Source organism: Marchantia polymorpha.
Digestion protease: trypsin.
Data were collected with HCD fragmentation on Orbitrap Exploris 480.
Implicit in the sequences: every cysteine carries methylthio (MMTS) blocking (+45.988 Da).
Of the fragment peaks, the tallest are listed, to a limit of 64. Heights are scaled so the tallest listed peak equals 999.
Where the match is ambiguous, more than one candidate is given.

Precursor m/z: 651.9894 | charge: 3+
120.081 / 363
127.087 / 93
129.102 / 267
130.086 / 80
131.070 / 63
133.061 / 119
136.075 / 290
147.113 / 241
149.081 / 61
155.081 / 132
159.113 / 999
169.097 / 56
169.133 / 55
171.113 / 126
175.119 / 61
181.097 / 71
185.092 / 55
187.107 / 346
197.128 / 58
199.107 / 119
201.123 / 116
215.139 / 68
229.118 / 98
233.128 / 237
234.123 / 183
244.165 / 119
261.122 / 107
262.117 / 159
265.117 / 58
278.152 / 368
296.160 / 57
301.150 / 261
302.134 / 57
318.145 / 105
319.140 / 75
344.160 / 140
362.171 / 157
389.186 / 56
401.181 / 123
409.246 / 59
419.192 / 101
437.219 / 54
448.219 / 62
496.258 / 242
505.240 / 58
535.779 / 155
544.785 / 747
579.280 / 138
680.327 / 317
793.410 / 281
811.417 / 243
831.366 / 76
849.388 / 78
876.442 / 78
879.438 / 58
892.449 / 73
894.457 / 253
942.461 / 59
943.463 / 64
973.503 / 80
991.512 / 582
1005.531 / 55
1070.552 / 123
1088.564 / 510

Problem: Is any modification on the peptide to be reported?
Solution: No, none.

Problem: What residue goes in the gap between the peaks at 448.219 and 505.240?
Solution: gap=57.021; residue=glycine (G); residue mass=57.021

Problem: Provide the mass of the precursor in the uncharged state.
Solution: Applying (m/z − 1.00728) × 3 yields 1952.946 Da.

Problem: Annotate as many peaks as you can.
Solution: 147.113: y1, 278.152: y2, 579.280: y5, 680.327: y6, 793.410: y7, 894.457: y8, 991.512: y9, 496.258: y9++, 1088.564: y10, 544.785: y10++, 187.107: b2, 301.150: b3, 448.219: b4, 505.240: b5, 129.102: y1-H2O, 130.086: y1-NH3, 389.186: y3-H2O, 876.442: y8-H2O, 973.503: y9-H2O, 1070.552: y10-H2O, 535.779: y10-H2O++, 169.097: b2-H2O, 159.113: a2, 127.087: int. GP-CO, 155.081: int. GP, 171.113: int. TP-CO, 181.097: int. TP-H2O, 197.128: int. TI-H2O, 199.107: int. TP, 215.139: int. TI, 233.128: int. PY-CO, 234.123: int. NF-CO, 261.122: int. PY, 262.117: int. NF, 265.117: int. YT, 296.160: int. TPP, 302.134: int. TAE, 318.145: int. GPY, 319.140: int. NFG, 344.160: int. PYT-H2O, 362.171: int. PYT, 409.246: int. PPTI, 419.192: int. GPYT, 120.081: imm. F, 136.075: imm. Y

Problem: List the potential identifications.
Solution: SVNFGPYTPPTITTAEMK
Est. probability: 99%